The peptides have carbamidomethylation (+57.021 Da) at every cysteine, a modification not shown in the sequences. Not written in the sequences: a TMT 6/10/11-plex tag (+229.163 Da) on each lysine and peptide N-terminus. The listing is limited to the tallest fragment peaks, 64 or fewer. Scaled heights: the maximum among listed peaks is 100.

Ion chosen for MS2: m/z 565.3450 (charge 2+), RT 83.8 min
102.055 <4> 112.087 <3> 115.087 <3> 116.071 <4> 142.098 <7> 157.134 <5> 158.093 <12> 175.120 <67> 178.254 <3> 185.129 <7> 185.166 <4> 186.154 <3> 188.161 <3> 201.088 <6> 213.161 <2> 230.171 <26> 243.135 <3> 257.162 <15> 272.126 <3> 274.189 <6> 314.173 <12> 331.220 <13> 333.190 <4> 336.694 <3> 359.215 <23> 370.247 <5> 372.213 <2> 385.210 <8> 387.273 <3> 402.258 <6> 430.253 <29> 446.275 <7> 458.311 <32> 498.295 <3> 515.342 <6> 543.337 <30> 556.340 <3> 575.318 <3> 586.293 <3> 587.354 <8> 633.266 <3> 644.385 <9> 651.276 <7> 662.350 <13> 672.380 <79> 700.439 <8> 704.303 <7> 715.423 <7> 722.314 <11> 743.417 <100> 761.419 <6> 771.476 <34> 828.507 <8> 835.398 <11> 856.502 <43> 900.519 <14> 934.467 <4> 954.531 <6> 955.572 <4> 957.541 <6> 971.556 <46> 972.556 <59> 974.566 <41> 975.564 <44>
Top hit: EAIEALVR, probability 99%
Mods: only the fixed ones | Calculated monoisotopic mass: 1128.6706 Da | Precursor mass error: +4.3 ppm | Explained intensity: 66% | Bonds covered: 7 of 7 | Protein's organism: Desulfitobacterium hafniense | Neutral mass: 1128.675 Da
Matched peaks: 102.055 -> Imm-E, 112.087 -> Imm-R-NH3, 157.134 -> int(AI-CO), 158.093 -> y_1-NH3, 175.120 -> y_1, 185.129 -> int(AI), 185.166 -> int(LV-CO), 201.088 -> int(EA), 213.161 -> int(LV), 230.171 -> intact tag, 243.135 -> int(IE), 257.162 -> y_2-NH3, 274.189 -> y_2, 314.173 -> int(AIE), 331.220 -> a_1, 359.215 -> b_1, 370.247 -> y_3-NH3, 385.210 -> int(AIEA), 387.273 -> y_3, 402.258 -> a_2, 430.253 -> b_2, 458.311 -> y_4, 515.342 -> a_3, 543.337 -> b_3, 556.340 -> p-H2O++, 587.354 -> y_5, 644.385 -> a_4, 672.380 -> b_4, 700.439 -> y_6, 715.423 -> a_5, 743.417 -> b_5, 771.476 -> y_7, 828.507 -> a_6, 856.502 -> b_6, 955.572 -> b_7

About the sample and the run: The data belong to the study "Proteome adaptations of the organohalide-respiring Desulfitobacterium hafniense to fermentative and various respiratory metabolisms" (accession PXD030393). Sample organism: Desulfitobacterium hafniense DCB-2. Experimental condition: strain: DCB-2; material: cells; extract: OFF-Gel peptide fraction; fraction: 02. Enzymatic digestion was performed using trypsin. The spectra come from Orbitrap Fusion Lumos, and fragmentation was by HCD.